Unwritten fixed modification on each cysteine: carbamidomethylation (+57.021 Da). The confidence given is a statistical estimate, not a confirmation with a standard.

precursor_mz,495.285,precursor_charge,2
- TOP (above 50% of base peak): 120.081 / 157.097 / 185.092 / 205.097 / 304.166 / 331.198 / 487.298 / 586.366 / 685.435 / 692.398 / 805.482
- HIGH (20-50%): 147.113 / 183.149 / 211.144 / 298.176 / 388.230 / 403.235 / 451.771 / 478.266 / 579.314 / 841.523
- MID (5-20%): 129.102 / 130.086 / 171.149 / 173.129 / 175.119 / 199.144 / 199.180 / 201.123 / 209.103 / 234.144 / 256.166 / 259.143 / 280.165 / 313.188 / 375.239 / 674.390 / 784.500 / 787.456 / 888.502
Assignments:
147.113  y1 +K
234.144  y2 +S
331.198  y3 +P
478.266  y4 +F
579.314  y5 +T
692.398  y6 +L
805.482  y7 +L
451.771  y8(2+) +P
185.092  b2 +SP
298.176  b3 +L
129.102  y1-H2O
130.086  y1-NH3
313.188  y3-H2O
674.390  y6-H2O
280.165  b3-H2O
157.097  a2
183.149  int(PL-CO)
211.144  int(PL)
120.081  imm. F
Best candidate: SPLLTFPSK (0.99)
Chemical formula: C47H76N10O13
Theoretical neutral mass: 988.5593 Da
Intensity explained: 54%
Backbone bonds with an ion: 8 of 8
Residues whose order the peaks leave open: none
Probable second peptide in the scan: FGVVVVGVGR (2+), giving y1 175.119, b2 205.097, b3 304.166, y4 388.230, b4 403.235, y5 487.298, y6 586.366, y7 685.435, y8 784.500, y9 841.523

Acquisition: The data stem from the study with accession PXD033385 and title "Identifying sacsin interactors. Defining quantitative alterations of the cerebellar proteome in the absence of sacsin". The study's record names Homo sapiens and Mus musculus. The enzyme used for digestion was trypsin. Fragmentation | HCD.